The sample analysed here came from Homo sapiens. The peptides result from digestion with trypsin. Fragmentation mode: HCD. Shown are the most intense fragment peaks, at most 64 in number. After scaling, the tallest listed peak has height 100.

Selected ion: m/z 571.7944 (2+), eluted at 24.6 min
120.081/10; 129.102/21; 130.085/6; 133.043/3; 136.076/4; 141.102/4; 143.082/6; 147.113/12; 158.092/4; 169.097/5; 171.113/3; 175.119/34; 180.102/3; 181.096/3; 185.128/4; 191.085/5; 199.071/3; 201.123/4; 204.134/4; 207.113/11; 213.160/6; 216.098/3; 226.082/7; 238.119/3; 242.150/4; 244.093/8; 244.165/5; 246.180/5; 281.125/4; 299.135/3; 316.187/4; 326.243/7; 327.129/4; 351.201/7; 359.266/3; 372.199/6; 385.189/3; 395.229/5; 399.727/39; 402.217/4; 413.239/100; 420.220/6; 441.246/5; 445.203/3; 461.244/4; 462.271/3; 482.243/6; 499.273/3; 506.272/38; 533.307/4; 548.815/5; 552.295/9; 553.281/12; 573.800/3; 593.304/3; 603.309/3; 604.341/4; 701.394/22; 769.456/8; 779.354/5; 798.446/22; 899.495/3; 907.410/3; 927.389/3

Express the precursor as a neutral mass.
It comes to 1141.574 Da, via (m/z − 1.00728) × 2.

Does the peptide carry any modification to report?
No reportable modification.

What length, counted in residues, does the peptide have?
It has 11 residues.

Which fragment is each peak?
{"175.119": "y1 +R", "420.220": "y4 +SGT", "533.307": "y5 +L", "604.341": "y6 +A", "701.394": "y7 +P", "351.201": "y7²⁺", "798.446": "y8 +P", "399.727": "y8²⁺", "899.495": "y9 +T", "244.093": "b2 +EN", "158.092": "y1-NH3", "441.246": "y9-H2O²⁺", "226.082": "b2-H2O", "327.129": "b3-H2O", "216.098": "a2"}

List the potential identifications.
ENTPPALSGTR
Certainty: near certain